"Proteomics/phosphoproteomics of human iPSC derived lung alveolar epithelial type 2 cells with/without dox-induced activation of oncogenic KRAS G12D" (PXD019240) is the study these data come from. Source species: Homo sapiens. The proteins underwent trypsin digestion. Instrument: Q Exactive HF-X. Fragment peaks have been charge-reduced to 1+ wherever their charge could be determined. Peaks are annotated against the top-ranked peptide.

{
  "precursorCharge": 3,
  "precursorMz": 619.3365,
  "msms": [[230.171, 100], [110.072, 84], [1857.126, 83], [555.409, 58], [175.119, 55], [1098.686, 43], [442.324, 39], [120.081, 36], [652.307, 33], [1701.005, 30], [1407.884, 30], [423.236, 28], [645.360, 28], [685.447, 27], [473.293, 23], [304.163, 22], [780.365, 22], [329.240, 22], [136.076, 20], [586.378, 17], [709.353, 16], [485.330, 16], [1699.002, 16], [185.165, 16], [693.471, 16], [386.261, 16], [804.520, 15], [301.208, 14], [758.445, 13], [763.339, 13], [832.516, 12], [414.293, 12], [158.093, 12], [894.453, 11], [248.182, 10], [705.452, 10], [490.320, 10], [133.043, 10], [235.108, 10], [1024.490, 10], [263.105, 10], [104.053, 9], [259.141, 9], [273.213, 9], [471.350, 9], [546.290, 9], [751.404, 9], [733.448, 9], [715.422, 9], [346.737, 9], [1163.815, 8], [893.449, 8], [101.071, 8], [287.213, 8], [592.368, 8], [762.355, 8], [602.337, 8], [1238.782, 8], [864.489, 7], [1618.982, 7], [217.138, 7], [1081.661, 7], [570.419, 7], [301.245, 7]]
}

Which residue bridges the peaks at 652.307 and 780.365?
The observed gap, 128.058, agrees with the residue mass of glutamine (Q), 128.059.

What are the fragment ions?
{"y1 +R": 175.119, "y3 +FT": 423.236, "y6 +GGD": 652.307, "y7 +Q": 780.365, "y8 +I": 893.449, "y9 +M": 1024.490, "b3 +VIK(+229.16)": 570.419, "b4 +D": 685.447, "b5 +F": 832.516, "y1-NH3": 158.093, "y2-NH3": 259.141, "y7-H2O": 762.355, "y7-NH3": 763.339, "a2": 185.165, "a5": 804.520, "internal-IK(+229.16)D": 586.378, "internal-IK(+229.16)DF": 733.448, "internal-K(+229.16)DFM": 751.404, "imm(Q)": 101.071, "imm(M)": 104.053, "imm(F)": 120.081, "tag ion": 230.171}

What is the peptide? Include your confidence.
VIK(+229.16)DFMIQGGDFTR
Match probability: 99%